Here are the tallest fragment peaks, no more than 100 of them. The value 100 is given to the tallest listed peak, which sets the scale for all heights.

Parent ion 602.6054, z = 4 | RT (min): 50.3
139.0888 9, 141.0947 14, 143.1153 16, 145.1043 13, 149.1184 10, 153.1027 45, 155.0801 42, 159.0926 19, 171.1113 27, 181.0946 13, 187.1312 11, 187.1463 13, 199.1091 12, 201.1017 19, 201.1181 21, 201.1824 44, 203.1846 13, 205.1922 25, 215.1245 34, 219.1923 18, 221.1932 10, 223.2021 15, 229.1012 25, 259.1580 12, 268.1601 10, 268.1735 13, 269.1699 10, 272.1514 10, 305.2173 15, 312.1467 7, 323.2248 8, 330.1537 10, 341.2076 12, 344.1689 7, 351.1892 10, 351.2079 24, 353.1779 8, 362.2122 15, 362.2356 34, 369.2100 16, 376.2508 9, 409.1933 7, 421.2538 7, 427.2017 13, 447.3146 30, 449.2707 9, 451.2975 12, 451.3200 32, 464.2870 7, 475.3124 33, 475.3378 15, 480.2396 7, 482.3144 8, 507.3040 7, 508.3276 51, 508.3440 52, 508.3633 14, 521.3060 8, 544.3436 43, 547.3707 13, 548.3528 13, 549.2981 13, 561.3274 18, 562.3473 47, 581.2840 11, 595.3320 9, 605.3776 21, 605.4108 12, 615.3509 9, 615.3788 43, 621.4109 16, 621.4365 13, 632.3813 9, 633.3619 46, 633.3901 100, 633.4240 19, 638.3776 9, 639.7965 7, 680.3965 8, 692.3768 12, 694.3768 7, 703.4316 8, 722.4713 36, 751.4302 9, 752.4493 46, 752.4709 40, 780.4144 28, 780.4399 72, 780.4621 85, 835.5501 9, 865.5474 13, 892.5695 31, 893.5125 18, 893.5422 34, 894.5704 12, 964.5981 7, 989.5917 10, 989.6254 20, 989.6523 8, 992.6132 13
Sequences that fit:
- (+304.21)-GISAFLVPMPTPGLTLGK(+304.21), 99%
Modified residues: an iTRAQ 8-plex tag on the N-terminus and an iTRAQ 8-plex tag on K18; Molecular formula: C98[13C]14H187N25[15N]2O28S; Error: -10.2 ppm; Bond coverage: 13 of 17; Order not fixed by the main ion series: P8-T11, T15-L16
Labelled peaks: 362.2356 (b1), 427.2017 (int(PMPT)), 447.3146 (a2), 451.3200 (y1), 475.3124 (b2), 508.3440 (y2), 544.3436 (b3-H2O), 562.3473 (b3), 615.3788 (b4-H2O), 633.3901 (b4), 722.4713 (y4), 780.4621 (b5), 835.5501 (y5), 865.5474 (a6), 892.5695 (y6), 893.5422 (b6), 989.6254 (y7), 992.6132 (b7)

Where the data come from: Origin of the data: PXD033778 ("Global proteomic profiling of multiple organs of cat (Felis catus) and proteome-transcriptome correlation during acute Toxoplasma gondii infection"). Source organism: Felis catus. Sample details: time: 7 days post-infection. Digested with trypsin. Instrument for these spectra: TripleTOF 5600.